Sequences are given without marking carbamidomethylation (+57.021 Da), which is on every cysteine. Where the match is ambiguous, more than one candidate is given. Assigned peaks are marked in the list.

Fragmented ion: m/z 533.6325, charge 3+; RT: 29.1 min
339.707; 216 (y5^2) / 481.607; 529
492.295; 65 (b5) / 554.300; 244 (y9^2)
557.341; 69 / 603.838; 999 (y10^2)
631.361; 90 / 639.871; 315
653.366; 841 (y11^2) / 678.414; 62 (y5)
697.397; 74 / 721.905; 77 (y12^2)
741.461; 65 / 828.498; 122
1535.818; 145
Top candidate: GVHVVTVNDYLARR
Assignment confidence: fairly confident, 90%
Chemical formula: C70H115N23O20; Calculated monoisotopic mass: 1597.8689 Da; Intensity explained: 64%; Bonds covered: 5 of 13; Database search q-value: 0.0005

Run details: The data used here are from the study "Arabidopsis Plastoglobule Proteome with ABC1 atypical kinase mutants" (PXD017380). The sample comes from Arabidopsis thaliana. Recorded for this sample: strain: Col-0; time: 2.5 weeks growth; medium: soil, 16 hour photoperiod. Peptides were produced with trypsin as the protease. Instrument | Q Exactive.